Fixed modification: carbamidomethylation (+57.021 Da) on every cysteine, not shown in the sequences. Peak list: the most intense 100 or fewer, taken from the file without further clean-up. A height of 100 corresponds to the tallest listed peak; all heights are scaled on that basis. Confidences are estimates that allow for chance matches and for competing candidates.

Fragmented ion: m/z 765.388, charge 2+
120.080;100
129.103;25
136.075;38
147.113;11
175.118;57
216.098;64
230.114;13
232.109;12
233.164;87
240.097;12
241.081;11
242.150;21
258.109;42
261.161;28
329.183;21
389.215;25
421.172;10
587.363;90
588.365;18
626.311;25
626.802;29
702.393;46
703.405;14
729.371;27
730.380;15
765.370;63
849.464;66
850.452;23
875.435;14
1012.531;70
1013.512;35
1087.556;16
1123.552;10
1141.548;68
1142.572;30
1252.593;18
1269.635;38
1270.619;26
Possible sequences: {"FLQEYFDGNLKR": "99%"}
Modifications: none
Intensity explained: 69%
Order not fixed by the main ion series: F1-L2, G8-K11
Fragment matches:
* 120.08 = Imm-F
* 587.36 = y5
* 233.16 = a2
* 1012.53 = y8
* 1141.55 = y9
* 849.46 = y7
* 175.12 = y1
* 702.39 = y6
* 258.11 = internal-QE
* 1269.64 = y10
* 136.08 = Imm-Y
* 626.80 = y10-NH3++
* 261.16 = b2
* 389.22 = b3
* 626.31 = y10-H2O++
* 242.15 = internal-LQ
* 1252.59 = y10-NH3
* 588.37 = y5 isotope
* 230.11 = internal-QE-CO
* 240.10 = internal-QE-H2O
* 1123.55 = y9-H2O
* 421.17 = internal-QEY

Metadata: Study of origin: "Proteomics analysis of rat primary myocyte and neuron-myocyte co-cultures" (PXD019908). Species: Rattus norvegicus. The peptides come from proteins digested with trypsin. Instrument used: Q Exactive.